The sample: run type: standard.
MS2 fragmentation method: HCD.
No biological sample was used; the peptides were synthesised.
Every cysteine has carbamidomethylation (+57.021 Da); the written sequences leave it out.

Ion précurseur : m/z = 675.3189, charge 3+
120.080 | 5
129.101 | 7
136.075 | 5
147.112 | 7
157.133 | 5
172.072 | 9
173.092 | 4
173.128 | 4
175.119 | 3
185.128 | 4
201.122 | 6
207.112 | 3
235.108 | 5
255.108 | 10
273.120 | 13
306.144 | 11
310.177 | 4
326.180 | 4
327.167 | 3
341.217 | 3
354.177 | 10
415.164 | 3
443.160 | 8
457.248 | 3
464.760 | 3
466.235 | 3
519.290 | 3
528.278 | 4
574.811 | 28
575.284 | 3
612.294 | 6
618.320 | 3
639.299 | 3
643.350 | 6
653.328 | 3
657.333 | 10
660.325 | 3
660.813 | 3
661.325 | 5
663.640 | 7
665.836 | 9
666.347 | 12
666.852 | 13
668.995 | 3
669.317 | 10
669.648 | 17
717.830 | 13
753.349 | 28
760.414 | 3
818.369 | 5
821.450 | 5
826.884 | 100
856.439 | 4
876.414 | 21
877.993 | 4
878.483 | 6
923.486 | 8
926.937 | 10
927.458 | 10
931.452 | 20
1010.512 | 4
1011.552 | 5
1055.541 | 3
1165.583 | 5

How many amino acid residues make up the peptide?
A total of 18 residues.

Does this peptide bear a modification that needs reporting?
No reportable modification.

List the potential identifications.
#1 GNTVFANGDYEKAAEFYK - near certain

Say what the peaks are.
147.11 is y_1, 310.18 is y_2, 457.25 is y_3, 657.33 is y_5, 660.81 is y_11++, 717.83 is y_12++, 753.35 is y_13++, 826.88 is y_14++, 876.41 is y_15++, 926.94 is y_16++, 172.07 is b_2, 273.12 is b_3, 129.10 is y_1-H2O, 818.37 is y_14-NH3++, 255.11 is b_3-H2O, 354.18 is b_4-H2O, 669.32 is precursor-H2O+++, 669.65 is precursor-NH3+++, 173.13 is internal TV-CO, 201.12 is internal TV, 120.08 is F immonium, 136.08 is Y immonium

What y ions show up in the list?
y1, y2, y3, y5, y11, y12, y13, y14, y15 and y16.

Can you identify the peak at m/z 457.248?
Ion: y_3. m/z: 457.248. Corresponds to the last 3 residues (FYK), charge 1+.